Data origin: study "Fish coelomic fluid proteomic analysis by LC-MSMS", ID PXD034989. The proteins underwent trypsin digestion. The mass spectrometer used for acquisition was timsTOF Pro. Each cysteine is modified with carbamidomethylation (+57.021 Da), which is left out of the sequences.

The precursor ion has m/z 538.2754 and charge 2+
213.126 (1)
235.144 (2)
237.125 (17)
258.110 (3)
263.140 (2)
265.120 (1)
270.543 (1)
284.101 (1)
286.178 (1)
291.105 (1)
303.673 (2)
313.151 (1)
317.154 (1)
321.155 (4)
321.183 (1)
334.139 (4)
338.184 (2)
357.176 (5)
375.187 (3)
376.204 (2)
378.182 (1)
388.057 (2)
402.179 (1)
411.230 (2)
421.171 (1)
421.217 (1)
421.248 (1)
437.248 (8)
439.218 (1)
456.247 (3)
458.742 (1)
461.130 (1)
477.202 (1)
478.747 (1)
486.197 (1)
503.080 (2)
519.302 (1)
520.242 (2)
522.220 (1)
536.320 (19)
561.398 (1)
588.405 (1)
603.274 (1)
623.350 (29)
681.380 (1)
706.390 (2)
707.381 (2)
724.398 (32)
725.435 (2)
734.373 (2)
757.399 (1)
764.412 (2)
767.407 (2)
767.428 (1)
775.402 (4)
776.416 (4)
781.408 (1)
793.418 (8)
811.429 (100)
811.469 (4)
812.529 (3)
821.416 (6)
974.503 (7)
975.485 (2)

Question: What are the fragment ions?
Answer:
  235.144 int(VY-CO)
  237.125 a2
  263.140 int(VY)
  265.120 b2
  286.178 int(SVV)
  321.155 y2-NH3
  334.139 b3-H2O
  338.184 y2
  375.187 int(STSV)
  437.248 y3
  478.747 y8-H2O 2+
  519.302 y4-NH3
  522.220 b5-H2O
  536.320 y4
  623.350 y5
  706.390 y6-H2O
  707.381 y6-NH3
  724.398 y6
  793.418 y7-H2O
  811.429 y7
  974.503 y8

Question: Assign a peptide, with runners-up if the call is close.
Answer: TYSTSVVYR 99%

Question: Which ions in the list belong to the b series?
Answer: b2.

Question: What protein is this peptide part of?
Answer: Transcobalamin-like C-terminal domain-containing protein (A0A8D0CWG1, Sander lucioperca), residues 45 to 53.

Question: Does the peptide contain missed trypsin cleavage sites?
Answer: No site was missed.

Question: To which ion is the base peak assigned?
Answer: m/z 811.429, ion y7, the last 7 residues (STSVVYR), charge 1+.